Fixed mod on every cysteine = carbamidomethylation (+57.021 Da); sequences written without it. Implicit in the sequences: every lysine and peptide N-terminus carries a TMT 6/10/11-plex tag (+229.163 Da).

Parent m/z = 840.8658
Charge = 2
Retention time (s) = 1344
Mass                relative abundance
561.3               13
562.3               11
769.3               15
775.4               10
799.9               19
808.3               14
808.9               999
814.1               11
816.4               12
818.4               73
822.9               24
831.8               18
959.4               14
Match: EM[Oxidation]SEYCSTLCR
Posterior probability: 60%
Next best: other (confidence 40%)
Measured neutral mass: 1679.717 Da
Assignments: none made

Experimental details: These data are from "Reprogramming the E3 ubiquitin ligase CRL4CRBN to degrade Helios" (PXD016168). Material from Homo sapiens was analysed. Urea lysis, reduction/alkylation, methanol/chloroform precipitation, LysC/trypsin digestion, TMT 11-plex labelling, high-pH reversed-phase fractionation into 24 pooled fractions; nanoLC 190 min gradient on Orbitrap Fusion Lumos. Conditions of this sample: run type: fraction series; strain: Jurkat; material: cells; health: T-cell acute lymphoblastic leukemia cell line; time: 4 hours; tmt channels: vehicle (DMSO) x3, ALV1 1 µM, ALV2 1 µM; fraction: 6. Protein cleavage by trypsin. Acquired on Orbitrap Fusion Lumos with CID. Fragment masses are of low resolution, good to about 0.5 m/z.